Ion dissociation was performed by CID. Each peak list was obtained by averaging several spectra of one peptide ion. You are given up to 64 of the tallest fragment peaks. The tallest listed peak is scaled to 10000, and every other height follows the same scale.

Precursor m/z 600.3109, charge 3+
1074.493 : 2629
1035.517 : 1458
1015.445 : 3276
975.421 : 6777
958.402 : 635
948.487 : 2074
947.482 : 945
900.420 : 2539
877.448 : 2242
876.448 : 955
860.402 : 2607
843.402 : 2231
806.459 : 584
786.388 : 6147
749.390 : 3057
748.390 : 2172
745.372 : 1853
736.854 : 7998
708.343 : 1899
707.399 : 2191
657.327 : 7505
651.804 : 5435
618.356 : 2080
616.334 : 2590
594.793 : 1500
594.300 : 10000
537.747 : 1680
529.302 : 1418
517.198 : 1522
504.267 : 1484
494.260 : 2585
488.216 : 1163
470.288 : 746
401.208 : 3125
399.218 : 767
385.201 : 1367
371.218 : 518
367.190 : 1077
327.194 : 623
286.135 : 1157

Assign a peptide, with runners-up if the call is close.
QVVGLDLVDDESKPER (0.99)

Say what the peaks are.
- 736.854: y13²⁺
- 975.421: y8
- 786.388: y14²⁺
- 651.804: y11²⁺
- 401.208: y3
- 1074.493: y9
- 860.402: y7
- 616.334: y5
- 707.399: b7-H2O
- 708.343: y12²⁺
- 745.372: y6
- 537.747: y9²⁺
- 529.302: y4
- 385.201: internal VGLD
- 488.216: y8²⁺
- 286.135: internal GLD
- 367.190: b4-NH3
- 399.218: internal GLDL
- 958.402: y8-NH3
- 327.194: b3
- 806.459: b8-H2O